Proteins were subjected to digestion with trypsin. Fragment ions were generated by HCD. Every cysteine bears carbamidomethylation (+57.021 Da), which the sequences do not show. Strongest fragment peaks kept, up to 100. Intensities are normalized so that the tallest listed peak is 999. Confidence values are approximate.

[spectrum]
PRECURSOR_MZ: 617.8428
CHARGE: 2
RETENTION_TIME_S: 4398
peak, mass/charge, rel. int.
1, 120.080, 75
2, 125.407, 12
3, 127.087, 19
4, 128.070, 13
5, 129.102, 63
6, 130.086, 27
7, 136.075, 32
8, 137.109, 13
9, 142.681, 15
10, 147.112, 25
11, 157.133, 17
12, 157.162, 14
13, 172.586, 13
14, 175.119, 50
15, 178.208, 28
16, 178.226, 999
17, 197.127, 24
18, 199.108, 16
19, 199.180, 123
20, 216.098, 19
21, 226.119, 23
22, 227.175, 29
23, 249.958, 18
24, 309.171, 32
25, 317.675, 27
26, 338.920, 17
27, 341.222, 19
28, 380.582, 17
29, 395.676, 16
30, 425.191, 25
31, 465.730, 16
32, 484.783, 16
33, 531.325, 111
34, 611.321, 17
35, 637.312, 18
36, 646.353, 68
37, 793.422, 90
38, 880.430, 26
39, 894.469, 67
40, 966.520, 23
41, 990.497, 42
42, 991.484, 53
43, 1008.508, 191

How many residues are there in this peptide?
The peptide is 11 residues long.

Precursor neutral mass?
1233.671 Da, where the mass equals 2 times (m/z − 1.00728).

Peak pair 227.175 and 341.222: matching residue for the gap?
Difference 114.047, in line with asparagine (N) (residue mass 114.043).

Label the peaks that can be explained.
120.080 imm F
175.119 y_1
199.180 a_2
227.175 b_2
341.222 b_3
531.325 y_5
646.353 y_6
793.422 y_7
894.469 y_8
990.497 y_9-H2O
991.484 y_9-NH3
1008.508 y_9

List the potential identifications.
  LINTFDGSIVR: confident

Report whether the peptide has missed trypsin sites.
Missed cleavages: none.

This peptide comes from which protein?
Protein ENHANCER OF LHP1 1 (EOL1, F4JF14), residues 130 to 140; the same sequence is also encoded elsewhere (other genes: 4).

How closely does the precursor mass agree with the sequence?
That is an error of -0.6 ppm, since the calculated m/z is 617.8431.